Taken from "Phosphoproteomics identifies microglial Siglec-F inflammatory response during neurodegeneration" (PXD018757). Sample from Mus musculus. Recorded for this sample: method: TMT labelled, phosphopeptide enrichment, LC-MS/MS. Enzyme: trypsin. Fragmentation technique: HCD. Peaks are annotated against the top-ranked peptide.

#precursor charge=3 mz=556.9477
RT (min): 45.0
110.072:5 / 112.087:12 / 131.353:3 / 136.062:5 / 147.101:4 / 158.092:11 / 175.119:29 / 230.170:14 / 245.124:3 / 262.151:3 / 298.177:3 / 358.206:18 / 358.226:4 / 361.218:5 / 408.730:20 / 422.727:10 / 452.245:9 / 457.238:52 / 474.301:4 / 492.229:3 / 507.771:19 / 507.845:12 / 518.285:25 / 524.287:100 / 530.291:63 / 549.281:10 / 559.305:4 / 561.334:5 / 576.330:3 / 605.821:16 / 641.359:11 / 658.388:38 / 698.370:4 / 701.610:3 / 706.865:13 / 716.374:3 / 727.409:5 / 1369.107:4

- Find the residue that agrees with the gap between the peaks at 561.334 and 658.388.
  The gap amounts to 97.054; the matching residue is proline (P) at residue mass 97.053.

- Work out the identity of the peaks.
  175.119 = y1 +R, 262.151 = y2 +S, 361.218 = y3 +V, 474.301 = y4 +L, 561.334 = y5 +S, 658.388 = y6 +P, 358.226 = b1 +(tmt)-Q, 559.305 = b4 +GSG, 358.206 = b5²⁺ +R, 422.727 = b6²⁺ +E, 158.092 = y1-NH3, 245.124 = y2-NH3, 641.359 = y6-NH3, 727.409 = y7-H3PO4, 698.370 = b5-NH3, 457.238 = b7-H3PO4²⁺, 549.281 = b9-H3PO4²⁺, 605.821 = b10-H3PO4²⁺, 524.287 = precursor-H3PO4³⁺, 298.177 = PSL internal, 112.087 = R-NH3 immonium, 230.170 = whole tag

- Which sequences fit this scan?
  (tmt)-QGSGRES(ph)PSLVSR - very strong, 99%

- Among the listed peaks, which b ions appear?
  b1, b4, b5 and b6.

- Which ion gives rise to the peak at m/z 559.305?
  The signal at m/z 559.305 is annotated b4: the first 4 residues (QGSG), charge 1+.

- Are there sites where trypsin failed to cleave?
  1 in total, after R5.

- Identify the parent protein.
  Ataxin-2-like protein (Atxn2l, Q7TQH0), residues 331 to 343.